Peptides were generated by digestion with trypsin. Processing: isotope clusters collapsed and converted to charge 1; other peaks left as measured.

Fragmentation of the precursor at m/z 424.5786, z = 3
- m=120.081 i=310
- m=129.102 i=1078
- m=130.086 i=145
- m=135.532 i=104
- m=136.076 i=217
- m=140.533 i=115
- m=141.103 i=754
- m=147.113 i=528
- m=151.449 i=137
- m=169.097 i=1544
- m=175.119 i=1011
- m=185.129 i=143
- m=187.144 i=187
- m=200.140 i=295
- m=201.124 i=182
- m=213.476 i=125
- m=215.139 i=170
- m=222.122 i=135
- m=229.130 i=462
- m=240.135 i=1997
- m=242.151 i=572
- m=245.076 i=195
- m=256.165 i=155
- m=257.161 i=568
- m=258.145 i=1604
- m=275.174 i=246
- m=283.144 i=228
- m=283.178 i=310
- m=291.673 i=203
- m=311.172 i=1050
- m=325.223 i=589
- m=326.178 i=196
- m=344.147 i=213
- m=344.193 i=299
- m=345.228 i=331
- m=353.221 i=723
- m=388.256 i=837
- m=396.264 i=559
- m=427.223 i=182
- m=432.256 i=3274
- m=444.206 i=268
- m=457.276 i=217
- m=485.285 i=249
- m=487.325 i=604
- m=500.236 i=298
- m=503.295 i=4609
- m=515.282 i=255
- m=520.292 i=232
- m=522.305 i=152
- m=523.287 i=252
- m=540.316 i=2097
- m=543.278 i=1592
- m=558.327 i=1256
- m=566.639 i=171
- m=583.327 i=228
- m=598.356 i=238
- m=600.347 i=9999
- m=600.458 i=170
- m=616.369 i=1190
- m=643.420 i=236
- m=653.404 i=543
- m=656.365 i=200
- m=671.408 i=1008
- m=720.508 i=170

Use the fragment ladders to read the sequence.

Precursor: m/z 424.5786; charge: 3+; neutral mass: 1270.714 Da.

y ions in order from the C-terminus, measured from water plus a proton (19.018):
y1 147.113: +128.095 = K
y2 275.174: +128.061 = Q
y3 388.256: +113.082 = L/I
y4 487.325: +99.069 = V
y5 616.369: +129.044 = E
From: last y ion; to: whole peptide (MH+); difference: 655.35 = unidentified residues

With a proton (1.007) as the starting point, the b ladder from the N-terminus reads:
b2 200.140: +199.133 = a gap that may be A + K (this step gives no order)
b4 444.206: +244.066 = a gap that may be D + E (this step gives no order)
b5 543.278: +99.072 = V
b6 656.365: +113.087 = L/I

Putting the steps together: [199.133 Da][244.066 Da]VLEVLQK. This is not a full sequence. Any L could be I.

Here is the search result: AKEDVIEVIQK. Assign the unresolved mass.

199.133 Da is AK, whose residues add up to 199.132.
244.066 Da is ED, whose residues add up to 244.070.
The whole peptide comes to 1270.713 Da, against 1270.714 measured.

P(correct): 99%
Fragment annotation:
129.102 → y1-H2O
130.086 → y1-NH3
147.113 → y1
200.140 → b2
257.161 → y2-H2O
258.145 → y2-NH3
275.174 → y2
311.172 → b3-H2O
388.256 → y3
444.206 → b4
487.325 → y4
515.282 → a5
543.278 → b5
598.356 → y5-H2O
616.369 → y5
656.365 → b6